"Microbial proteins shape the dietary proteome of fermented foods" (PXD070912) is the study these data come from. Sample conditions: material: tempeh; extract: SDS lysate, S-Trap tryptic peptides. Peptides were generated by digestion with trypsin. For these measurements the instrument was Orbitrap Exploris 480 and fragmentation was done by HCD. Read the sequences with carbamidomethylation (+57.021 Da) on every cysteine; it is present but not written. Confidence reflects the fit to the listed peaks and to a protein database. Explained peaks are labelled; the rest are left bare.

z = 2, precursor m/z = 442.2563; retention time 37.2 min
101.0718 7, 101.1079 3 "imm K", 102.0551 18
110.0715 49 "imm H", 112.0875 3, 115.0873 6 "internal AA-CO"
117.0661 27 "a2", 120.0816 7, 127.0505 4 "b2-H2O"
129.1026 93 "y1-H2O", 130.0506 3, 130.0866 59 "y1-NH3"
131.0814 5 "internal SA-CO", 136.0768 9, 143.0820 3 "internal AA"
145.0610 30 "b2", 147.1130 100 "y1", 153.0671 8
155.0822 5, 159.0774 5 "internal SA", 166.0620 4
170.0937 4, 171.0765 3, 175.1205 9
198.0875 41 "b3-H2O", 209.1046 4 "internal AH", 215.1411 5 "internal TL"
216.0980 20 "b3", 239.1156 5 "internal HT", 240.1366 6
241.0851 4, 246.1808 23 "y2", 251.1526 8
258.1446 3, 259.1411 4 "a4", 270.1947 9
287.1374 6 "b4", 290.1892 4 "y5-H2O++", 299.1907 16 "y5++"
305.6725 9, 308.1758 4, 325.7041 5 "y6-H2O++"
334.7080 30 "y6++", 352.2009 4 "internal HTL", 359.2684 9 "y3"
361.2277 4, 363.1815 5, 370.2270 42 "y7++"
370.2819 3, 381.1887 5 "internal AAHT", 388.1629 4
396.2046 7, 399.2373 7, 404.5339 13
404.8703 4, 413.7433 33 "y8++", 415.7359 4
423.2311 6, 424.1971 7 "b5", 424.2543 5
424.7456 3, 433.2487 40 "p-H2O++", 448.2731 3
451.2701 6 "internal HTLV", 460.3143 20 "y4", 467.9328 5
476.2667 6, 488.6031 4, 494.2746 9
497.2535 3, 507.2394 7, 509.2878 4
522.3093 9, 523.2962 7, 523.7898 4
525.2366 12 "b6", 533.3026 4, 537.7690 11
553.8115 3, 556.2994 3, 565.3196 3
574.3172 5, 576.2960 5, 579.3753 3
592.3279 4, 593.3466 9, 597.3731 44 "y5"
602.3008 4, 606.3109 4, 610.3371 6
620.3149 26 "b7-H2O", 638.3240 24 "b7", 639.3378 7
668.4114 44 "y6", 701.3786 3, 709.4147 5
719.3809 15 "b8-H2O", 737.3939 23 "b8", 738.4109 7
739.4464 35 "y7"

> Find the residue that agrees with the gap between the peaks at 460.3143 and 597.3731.
For a gap of 137.0588, the match is histidine (H), with residue mass 137.0589.

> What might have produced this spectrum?
GSAAHTLVK
How sure: 0.99

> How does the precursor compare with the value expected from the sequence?
That is an error of +6.5 ppm, since the calculated m/z is 442.2534.

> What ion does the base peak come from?
Ion y1 is the peak at m/z 147.1130: the last residue (K), charge 1+.